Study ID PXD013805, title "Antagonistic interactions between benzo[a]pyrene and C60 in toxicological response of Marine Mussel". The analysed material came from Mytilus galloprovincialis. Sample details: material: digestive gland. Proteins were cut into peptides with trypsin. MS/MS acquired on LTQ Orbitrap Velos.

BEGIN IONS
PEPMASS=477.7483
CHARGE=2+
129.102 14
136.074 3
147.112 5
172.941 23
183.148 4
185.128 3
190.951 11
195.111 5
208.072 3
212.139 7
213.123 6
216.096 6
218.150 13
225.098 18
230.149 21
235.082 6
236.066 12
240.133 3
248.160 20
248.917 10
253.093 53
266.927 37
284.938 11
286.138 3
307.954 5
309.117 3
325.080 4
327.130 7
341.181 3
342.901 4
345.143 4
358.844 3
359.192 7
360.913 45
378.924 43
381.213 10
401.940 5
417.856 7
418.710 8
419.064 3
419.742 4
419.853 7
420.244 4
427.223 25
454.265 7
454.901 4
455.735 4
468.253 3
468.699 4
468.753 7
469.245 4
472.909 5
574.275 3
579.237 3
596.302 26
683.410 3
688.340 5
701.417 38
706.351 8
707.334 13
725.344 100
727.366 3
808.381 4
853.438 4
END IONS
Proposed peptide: TKESQYAK (99%)
PTMs: none | Mass error: +0.2 ppm | Matched intensity: 36% | Cleavages seen: 6 of 7 | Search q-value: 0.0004 | Protein: Dolichyl-diphosphooligosaccharide--protein glycosyltransferase subunit 2 (MGAL_10B046486, A0A8B6DX16) | Observed mass: 953.482 Da
Peak labels: 147.112 is y1; 218.150 is y2; 381.213 is y3; 596.302 is y5; 725.344 is y6; 853.438 is y7; 427.223 is y7^2+; 230.149 is b2; 359.192 is b3; 808.381 is b7; 129.102 is y1-H2O; 707.334 is y6-H2O; 418.710 is y7-NH3^2+; 212.139 is b2-H2O; 213.123 is b2-NH3; 341.181 is b3-H2O; 136.074 is imm Y